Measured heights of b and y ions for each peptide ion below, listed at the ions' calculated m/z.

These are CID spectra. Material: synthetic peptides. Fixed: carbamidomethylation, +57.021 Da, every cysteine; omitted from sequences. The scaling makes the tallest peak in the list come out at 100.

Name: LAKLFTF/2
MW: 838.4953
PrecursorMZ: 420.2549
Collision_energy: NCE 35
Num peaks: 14
166.09 60 y1
185.13 25 b2
267.13 19 y2
313.22 5 b3
328.19 2 y5^2
337.72 17 b6^2
363.71 15 y6^2
414.20 20 y3
426.31 5 b4
527.29 7 y4
573.38 22 b5
655.38 81 y5
674.42 100 b6
726.42 23 y6

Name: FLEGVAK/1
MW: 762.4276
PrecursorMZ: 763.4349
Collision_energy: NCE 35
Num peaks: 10
218.15 7 y2
261.16 24 b2
317.22 16 y3
374.24 100 y4
390.20 19 b3
447.22 46 b4
503.28 79 y5
546.29 63 b5
616.37 14 y6
617.33 44 b6

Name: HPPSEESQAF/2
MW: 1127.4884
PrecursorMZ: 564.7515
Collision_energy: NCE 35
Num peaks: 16
166.09 8 y1
235.12 2 b2
237.12 12 y2
365.18 8 y3
382.66 5 b7^2
419.20 3 b4
446.69 20 b8^2
452.21 4 y4
482.21 100 b9^2
548.25 12 b5
581.26 1 y5
677.29 5 b6
764.32 9 b7
892.38 18 b8
894.38 2 y8
963.42 33 b9

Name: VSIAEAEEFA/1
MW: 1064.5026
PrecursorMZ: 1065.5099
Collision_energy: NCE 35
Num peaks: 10
366.17 2 y3
500.27 4 b5
566.25 5 y5
571.31 5 b6
695.29 7 y6
700.35 13 b7
766.33 5 y7
829.39 45 b8
879.41 6 y8
976.46 100 b9

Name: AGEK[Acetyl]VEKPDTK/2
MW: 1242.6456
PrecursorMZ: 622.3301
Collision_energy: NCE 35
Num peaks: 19
248.16 46 y2
258.11 2 b3
363.19 2 y3
428.21 14 b4
460.24 30 y4
493.78 15 y8^2
527.28 14 b5
549.28 4 b10^2
558.30 7 y9^2
586.81 9 y10^2
588.34 27 y5
656.33 15 b6
717.38 27 y6
784.42 8 b7
816.45 23 y7
986.55 3 y8
996.50 100 b9
1097.55 6 b10
1115.59 3 y9

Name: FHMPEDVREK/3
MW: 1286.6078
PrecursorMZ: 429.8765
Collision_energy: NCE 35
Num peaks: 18
147.11 3 y1
257.12 5 b4^2
266.17 100 y4^2
285.13 33 b2
323.68 9 y5^2
379.15 1 b6^2
388.20 1 y6^2
416.18 17 b3
436.73 16 y7^2
502.25 98 y8^2
506.74 2 b8^2
531.32 3 y4
570.78 20 y9^2
642.27 3 b5
646.35 5 y5
757.30 29 b6
775.39 1 y6
872.45 3 y7

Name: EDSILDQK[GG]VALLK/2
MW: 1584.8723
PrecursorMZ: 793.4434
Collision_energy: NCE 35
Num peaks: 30
245.08 1 b2
260.20 12 y2
332.11 6 b3
373.28 22 y3
444.32 40 y4
445.19 15 b4
457.30 3 y7^2
514.81 5 y8^2
522.25 2 b8^2
543.39 26 y5
558.28 9 b5
571.79 24 b9^2
607.31 1 b10^2
627.89 10 y10^2
663.85 6 b11^2
671.41 49 y11^2
673.30 13 b6
720.39 1 b12^2
728.92 17 y12^2
785.52 26 y6
801.36 3 b7
913.58 41 y7
1028.61 100 y8
1043.50 16 b8
1141.69 76 y9
1142.57 37 b9
1213.61 14 b10
1254.78 3 y10
1326.69 24 b11
1439.77 23 b12

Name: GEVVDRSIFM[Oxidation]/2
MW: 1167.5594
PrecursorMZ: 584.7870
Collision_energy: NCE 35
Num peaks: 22
166.05 3 y1
187.07 5 b2
286.14 15 b3
313.12 58 y2
385.21 7 b4
392.69 4 y6^2
426.21 5 y3
428.73 1 b8^2
442.22 4 y7^2
491.75 31 y8^2
500.24 6 b5
502.26 4 b9^2
513.24 9 y4
556.28 14 y9^2
656.34 11 b6
669.34 8 y5
743.37 7 b7
784.37 38 y6
856.45 100 b8
883.43 39 y7
982.50 8 y8
1003.52 52 b9

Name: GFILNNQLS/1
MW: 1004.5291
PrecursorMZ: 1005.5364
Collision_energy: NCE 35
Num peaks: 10
318.18 4 b3
461.24 4 y4
545.31 2 b5
575.28 12 y5
659.35 10 b6
688.36 27 y6
787.41 29 b7
801.45 27 y7
900.49 100 b8
948.51 8 y8

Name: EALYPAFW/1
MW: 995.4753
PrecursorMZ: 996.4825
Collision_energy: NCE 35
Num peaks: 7
352.17 14 y2
477.23 2 b4
520.26 100 y4
645.32 8 b6
683.32 21 y5
792.39 59 b7
796.40 6 y6

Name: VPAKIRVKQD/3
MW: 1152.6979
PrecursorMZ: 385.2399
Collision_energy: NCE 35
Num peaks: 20
134.04 3 y1
197.13 11 b2
198.63 3 b4^2
245.14 5 y4^2
255.18 1 b5^2
262.10 4 y2
268.17 2 b3
323.19 1 y5^2
333.23 3 b6^2
379.73 29 y6^2
390.20 1 y3
396.26 1 b4
443.78 8 y7^2
446.81 18 b8^2
479.30 100 y8^2
489.27 4 y4
510.84 9 b9^2
527.82 4 y9^2
645.37 2 y5
758.45 3 y6